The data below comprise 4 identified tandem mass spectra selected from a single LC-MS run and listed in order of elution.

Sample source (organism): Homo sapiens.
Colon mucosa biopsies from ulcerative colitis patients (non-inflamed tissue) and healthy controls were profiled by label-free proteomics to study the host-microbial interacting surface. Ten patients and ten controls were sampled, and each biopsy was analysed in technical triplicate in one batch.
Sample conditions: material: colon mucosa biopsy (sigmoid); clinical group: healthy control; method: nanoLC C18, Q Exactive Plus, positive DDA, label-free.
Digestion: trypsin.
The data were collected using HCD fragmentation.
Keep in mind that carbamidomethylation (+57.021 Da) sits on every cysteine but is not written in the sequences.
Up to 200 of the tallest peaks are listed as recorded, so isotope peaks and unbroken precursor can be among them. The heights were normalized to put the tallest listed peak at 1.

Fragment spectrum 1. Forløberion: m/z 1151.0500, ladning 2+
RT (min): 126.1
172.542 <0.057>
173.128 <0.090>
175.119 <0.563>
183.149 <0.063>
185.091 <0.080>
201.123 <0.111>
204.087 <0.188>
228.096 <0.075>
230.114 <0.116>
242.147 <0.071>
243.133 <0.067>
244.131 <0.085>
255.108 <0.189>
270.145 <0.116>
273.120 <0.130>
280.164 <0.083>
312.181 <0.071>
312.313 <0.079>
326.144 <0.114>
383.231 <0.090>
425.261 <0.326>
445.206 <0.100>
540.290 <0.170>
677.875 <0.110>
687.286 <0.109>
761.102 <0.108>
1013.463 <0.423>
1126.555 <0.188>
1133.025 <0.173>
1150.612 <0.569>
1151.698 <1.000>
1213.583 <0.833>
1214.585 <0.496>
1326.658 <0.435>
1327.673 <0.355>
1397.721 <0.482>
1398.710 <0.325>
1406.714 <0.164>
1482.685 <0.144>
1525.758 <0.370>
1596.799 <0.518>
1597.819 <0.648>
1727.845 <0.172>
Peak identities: 173.128 LS-CO internal; 175.119 y1+; 201.123 LS internal; 230.114 TQ internal; 255.108 b3-H2O+; 273.120 b3+; 312.181 y2+; 326.144 b4-H2O+; 425.261 y3+; 445.206 b5+; 540.290 y4+; 687.286 b7-NH3+; 1013.463 y8+; 1126.555 y9+; 1213.583 y10+; 1214.585 y10+ iso1; 1326.658 y11+; 1397.721 y12+; 1525.758 y13+; 1596.799 y14+; 1727.845 y15+
Best match: GNTATQMAQALSLNTEEDIHR picked at isotope +1, probability 90%

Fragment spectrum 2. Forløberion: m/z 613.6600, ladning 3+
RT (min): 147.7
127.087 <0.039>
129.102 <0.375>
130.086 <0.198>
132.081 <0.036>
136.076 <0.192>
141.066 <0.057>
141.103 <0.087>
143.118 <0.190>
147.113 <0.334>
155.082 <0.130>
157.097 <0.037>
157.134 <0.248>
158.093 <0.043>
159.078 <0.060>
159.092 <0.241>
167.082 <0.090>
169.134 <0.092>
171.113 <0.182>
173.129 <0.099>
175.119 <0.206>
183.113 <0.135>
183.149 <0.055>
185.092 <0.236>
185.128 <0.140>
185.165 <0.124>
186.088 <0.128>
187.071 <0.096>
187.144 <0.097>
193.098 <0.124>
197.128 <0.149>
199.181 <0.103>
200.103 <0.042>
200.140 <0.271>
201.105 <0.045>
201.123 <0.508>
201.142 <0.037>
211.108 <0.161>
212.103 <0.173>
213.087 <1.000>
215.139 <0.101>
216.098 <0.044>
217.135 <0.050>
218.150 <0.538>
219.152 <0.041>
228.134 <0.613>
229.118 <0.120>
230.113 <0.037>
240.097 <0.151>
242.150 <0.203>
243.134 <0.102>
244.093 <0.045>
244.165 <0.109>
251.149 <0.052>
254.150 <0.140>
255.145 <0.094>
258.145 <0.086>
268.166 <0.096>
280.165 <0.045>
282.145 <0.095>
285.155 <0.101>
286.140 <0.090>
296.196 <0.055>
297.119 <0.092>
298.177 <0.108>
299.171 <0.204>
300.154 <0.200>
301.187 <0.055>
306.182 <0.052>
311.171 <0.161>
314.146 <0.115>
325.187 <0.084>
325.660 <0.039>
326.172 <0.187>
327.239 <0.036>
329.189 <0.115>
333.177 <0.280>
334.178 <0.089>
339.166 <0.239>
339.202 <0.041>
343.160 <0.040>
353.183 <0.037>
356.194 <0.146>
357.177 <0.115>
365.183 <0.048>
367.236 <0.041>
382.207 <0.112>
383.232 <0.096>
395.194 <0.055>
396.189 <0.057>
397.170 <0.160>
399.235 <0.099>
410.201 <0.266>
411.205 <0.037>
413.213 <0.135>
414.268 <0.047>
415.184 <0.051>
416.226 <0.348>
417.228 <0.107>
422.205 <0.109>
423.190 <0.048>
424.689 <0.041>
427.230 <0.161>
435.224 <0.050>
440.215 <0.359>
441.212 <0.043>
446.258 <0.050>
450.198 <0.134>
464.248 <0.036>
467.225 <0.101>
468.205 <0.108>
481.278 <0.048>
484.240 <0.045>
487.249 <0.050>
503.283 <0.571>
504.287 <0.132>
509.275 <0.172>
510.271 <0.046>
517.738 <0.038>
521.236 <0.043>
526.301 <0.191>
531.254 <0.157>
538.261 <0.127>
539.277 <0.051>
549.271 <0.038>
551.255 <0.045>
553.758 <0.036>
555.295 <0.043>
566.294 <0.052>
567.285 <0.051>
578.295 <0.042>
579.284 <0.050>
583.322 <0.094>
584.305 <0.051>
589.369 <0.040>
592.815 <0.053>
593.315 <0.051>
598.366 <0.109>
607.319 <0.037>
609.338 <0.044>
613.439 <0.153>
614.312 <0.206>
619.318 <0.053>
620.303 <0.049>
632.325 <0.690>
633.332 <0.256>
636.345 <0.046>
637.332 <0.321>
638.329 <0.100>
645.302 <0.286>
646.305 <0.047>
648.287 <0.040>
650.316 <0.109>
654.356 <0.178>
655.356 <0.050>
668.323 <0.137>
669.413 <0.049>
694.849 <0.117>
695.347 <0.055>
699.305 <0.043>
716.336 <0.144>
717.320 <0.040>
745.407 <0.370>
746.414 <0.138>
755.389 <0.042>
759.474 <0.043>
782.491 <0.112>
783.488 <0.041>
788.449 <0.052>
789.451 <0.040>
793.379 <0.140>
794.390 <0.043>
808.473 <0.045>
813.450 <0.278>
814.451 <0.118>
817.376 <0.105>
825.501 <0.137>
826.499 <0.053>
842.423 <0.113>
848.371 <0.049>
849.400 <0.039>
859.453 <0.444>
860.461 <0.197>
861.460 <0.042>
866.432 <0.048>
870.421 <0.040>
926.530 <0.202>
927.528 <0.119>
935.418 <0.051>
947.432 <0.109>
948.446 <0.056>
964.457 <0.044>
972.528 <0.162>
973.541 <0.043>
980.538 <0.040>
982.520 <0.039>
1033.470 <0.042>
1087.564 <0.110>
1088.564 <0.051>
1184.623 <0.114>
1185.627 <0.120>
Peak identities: 129.102 y1-H2O+; 130.086 y1-NH3+; 147.113 y1+; 200.140 a2+; 201.123 y2-NH3+; 201.142 a2+ iso1; 211.108 b2-NH3+; 218.150 y2+; 219.152 y2+ iso1; 228.134 b2+; 242.150 LGA internal; 282.145 b3-NH3+; 285.155 NLG internal; 286.140 GLD internal; 299.171 b3+; 300.154 IEG internal; 314.146 QAN internal; 326.172 PDI internal; 333.177 y3+; 334.178 y3+ iso1; 339.166 NIE-H2O internal; 339.202 LGAP internal; 343.160 DIN internal; 356.194 ANLG internal; 357.177 NIE internal; 396.189 b4-NH3+; 413.213 b4+; 415.184 EGLD internal; 427.230 QANL internal; 440.215 PDIN internal; 446.258 y4+; 503.283 y5+; 504.287 y5+ iso1; 509.275 b5-NH3+; 526.301 b5+; 566.294 b6-NH3+; 583.322 b6+; 592.815 y11++; 593.315 y11++ iso1; 607.319 prec-H2O+++; 632.325 y6+; 633.332 y6+ iso1; 636.345 b7-H2O+; 637.332 b7-NH3+; 654.356 b7+; 655.356 b7+ iso1; 745.407 y7+; 746.414 y7+ iso1; 842.423 y8-NH3+; 859.453 y8+; 860.461 y8+ iso1; 861.460 y8+ iso2; 866.432 b9+; 972.528 y9+; 1087.564 y10+; 1088.564 y10+ iso1; 1184.623 y11+; 1185.627 y11+ iso1
Best match: VQANLGAPDINIEGLDAK picked at isotope +1, probability 90%

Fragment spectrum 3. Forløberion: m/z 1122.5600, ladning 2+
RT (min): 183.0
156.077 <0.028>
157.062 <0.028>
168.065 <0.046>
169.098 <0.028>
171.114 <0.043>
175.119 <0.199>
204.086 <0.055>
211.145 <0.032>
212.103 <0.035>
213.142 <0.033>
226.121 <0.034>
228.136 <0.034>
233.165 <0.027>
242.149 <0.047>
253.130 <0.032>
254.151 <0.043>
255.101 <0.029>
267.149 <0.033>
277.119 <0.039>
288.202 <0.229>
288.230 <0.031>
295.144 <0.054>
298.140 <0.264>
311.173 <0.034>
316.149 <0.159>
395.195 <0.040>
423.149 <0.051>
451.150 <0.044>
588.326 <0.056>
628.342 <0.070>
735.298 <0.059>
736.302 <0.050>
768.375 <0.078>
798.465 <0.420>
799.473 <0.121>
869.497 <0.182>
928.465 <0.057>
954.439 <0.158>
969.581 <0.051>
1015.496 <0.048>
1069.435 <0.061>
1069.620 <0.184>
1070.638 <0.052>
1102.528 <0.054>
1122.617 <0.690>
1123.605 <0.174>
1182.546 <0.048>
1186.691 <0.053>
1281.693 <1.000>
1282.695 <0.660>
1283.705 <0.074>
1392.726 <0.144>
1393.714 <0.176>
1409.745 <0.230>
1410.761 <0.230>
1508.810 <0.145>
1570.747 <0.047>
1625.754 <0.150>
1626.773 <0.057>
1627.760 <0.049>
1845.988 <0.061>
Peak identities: 169.098 AP internal; 171.114 b2+; 175.119 y1+; 211.145 PI internal; 226.121 QP internal; 228.136 VQ internal; 288.202 y2+; 298.140 DTV-H2O internal; 316.149 DTV internal; 588.326 y4+; 735.298 b7+; 736.302 b7+ iso1; 798.465 y6+; 799.473 y6+ iso1; 869.497 y7+; 1069.620 y9+; 1281.693 y11+; 1282.695 y11+ iso1; 1283.705 y11+ iso2; 1392.726 y12-NH3+; 1409.745 y12+; 1508.810 y13+
Best match: AVDDGYNVQPDTVAPIWNLR picked at isotope +1, probability 90%

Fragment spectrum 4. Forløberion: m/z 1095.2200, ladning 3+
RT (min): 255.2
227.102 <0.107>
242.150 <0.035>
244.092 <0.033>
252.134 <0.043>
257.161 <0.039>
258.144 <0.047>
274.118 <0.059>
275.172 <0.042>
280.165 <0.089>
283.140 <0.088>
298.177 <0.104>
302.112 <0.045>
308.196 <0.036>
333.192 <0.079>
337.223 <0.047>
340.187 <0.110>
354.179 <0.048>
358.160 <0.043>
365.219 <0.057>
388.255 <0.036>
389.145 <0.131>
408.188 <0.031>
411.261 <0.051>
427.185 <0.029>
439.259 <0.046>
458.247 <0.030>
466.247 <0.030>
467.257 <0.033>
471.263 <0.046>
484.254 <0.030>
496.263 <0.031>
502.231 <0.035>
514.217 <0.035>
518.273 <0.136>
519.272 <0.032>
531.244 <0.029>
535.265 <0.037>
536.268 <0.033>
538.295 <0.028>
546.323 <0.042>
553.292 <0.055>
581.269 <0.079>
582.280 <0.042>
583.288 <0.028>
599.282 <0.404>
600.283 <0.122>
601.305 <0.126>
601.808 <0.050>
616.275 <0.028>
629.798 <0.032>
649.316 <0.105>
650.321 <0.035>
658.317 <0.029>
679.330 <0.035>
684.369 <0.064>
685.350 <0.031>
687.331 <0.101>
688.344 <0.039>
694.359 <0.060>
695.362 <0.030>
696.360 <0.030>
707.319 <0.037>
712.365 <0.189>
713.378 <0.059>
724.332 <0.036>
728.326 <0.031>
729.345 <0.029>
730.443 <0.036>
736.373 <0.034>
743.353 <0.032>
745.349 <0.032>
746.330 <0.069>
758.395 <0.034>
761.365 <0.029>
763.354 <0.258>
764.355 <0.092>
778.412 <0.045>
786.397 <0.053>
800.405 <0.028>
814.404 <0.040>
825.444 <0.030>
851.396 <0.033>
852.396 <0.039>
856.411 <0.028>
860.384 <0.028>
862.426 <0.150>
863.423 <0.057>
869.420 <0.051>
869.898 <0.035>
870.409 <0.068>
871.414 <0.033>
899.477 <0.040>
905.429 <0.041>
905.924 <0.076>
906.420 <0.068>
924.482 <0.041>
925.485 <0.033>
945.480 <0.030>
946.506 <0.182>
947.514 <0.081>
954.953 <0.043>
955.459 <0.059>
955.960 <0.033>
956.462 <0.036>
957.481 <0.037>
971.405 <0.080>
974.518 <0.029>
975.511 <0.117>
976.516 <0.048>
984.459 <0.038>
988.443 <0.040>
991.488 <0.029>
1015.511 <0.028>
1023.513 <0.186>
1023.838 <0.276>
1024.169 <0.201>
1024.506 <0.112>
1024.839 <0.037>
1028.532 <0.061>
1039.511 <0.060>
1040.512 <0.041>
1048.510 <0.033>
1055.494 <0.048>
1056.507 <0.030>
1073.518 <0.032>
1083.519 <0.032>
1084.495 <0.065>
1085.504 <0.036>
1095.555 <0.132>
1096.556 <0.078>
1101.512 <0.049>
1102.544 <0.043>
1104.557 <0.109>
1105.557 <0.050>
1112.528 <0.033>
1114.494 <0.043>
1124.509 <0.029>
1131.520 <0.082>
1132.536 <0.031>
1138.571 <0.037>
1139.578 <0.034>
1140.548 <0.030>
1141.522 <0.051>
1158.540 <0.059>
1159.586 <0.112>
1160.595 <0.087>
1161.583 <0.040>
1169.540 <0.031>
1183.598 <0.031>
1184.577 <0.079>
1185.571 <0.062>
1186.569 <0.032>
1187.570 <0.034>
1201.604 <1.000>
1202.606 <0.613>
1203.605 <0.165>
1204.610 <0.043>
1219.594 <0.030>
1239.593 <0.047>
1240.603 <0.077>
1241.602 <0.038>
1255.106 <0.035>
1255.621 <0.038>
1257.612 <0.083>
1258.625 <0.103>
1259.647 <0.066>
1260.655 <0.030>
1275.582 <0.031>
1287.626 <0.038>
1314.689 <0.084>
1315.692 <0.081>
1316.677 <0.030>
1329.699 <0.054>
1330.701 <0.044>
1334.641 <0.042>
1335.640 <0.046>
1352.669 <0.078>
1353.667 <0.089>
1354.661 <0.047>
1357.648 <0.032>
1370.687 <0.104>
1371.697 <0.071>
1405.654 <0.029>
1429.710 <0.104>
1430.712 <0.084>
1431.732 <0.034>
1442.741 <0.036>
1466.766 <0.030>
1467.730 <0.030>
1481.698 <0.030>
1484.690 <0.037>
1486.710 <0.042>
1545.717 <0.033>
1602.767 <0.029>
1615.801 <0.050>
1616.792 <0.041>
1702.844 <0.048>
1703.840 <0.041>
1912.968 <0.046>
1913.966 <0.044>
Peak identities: 227.102 PE internal; 242.150 QL internal; 244.092 b2+; 274.118 SW internal; 280.165 PLS-H2O internal; 298.177 PLS internal; 302.112 WD internal; 333.192 y2+; 340.187 IPE internal; 389.145 SWD internal; 411.261 LPLS internal; 427.185 b4-NH3+; 439.259 PELV internal; 458.247 LVNM internal; 484.254 QNQL internal; 502.231 LSWD internal; 514.217 b5-NH3+; 518.273 y4+; 519.272 y4+ iso1; 531.244 b5+; 599.282 PLSWD internal; 600.283 PLSWD internal iso1; 601.305 y10++; 601.808 y10++ iso1; 649.316 y5+; 650.321 y5+ iso1; 712.365 PLSWDI internal; 728.326 b7-H2O+; 746.330 b7+; 763.354 y6+; 764.355 y6+ iso1; 860.384 b8+; 862.426 y7+; 863.423 y7+ iso1; 971.405 b9-NH3+; 975.511 y8+; 976.516 y8+ iso1; 988.443 b9+; 1073.518 a10+; 1083.519 b10-H2O+; 1084.495 b10-NH3+; 1085.504 b10-NH3+ iso1; 1101.512 b10+; 1104.557 y9+; 1105.557 y9+ iso1; 1140.548 b11-H2O+; 1141.522 b11-NH3+; 1158.540 b11+; 1183.598 y10-H2O+; 1184.577 y10-NH3+; 1185.571 y10-NH3+ iso1; 1186.569 y10-NH3+ iso2; 1187.570 y10-NH3+ iso3; 1201.604 y10+; 1202.606 y10+ iso1; 1203.605 y10+ iso2; 1204.610 y10+ iso3; 1239.593 b12-H2O+; 1240.603 b12-H2O+ iso1; 1241.602 b12-H2O+ iso2; 1257.612 b12+; 1258.625 b12+ iso1; 1314.689 y11+; 1315.692 y11+ iso1; 1352.669 b13-H2O+; 1353.667 b13-NH3+; 1354.661 b13-NH3+ iso1; 1370.687 b13+; 1371.697 b13+ iso1; 1429.710 y12+; 1430.712 y12+ iso1; 1467.730 b14+; 1615.801 y13+; 1616.792 y13+ iso1; 1702.844 y14+; 1703.840 y14+ iso1; 1912.968 y16+; 1913.966 y16+ iso1
Best match: QDSLSSQNQLGVLPLSWDIPELVNMGQWK picked at isotope +1, probability 90%